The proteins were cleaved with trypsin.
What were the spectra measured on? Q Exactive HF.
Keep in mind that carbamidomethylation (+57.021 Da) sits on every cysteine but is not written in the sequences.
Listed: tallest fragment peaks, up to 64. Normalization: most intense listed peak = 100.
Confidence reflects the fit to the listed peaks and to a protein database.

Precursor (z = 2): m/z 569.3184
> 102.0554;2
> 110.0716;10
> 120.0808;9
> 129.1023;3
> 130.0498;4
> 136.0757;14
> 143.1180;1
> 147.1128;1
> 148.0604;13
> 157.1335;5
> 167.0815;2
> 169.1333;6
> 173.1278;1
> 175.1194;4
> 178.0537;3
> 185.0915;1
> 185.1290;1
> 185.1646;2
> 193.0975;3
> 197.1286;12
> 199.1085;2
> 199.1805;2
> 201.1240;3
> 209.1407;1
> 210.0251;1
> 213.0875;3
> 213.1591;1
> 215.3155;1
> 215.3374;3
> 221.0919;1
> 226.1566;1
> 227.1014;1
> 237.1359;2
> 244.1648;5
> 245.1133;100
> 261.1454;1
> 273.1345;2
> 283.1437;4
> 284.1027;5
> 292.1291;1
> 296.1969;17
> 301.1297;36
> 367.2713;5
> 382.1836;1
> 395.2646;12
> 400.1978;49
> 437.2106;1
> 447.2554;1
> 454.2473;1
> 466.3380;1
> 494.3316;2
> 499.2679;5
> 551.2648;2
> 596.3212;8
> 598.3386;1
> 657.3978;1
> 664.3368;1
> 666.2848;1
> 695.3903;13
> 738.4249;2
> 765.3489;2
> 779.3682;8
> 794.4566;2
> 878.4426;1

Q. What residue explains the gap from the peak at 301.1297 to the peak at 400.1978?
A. The spacing of 99.0681 matches valine (V), whose residue mass is 99.0684.

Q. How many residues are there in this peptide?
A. 10 residues in total.

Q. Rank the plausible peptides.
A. YHVPVVVVPE
Confidence in the match: high, 99%
Other candidates: n/a

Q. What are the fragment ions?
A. 102.0554 = imm. E; 110.0716 = imm. H; 130.0498 = y_1-H2O; 136.0757 = imm. Y; 148.0604 = y_1; 169.1333 = internal VP-CO; 197.1286 = internal VP; 209.1407 = internal HV-CO; 227.1014 = y_2-H2O; 237.1359 = internal HV; 245.1133 = y_2; 273.1345 = a_2; 296.1969 = internal VPV; 301.1297 = b_2; 382.1836 = b_3-H2O; 395.2646 = internal VPVV; 400.1978 = b_3; 494.3316 = internal PVVVV; 596.3212 = b_5; 695.3903 = b_6; 794.4566 = b_7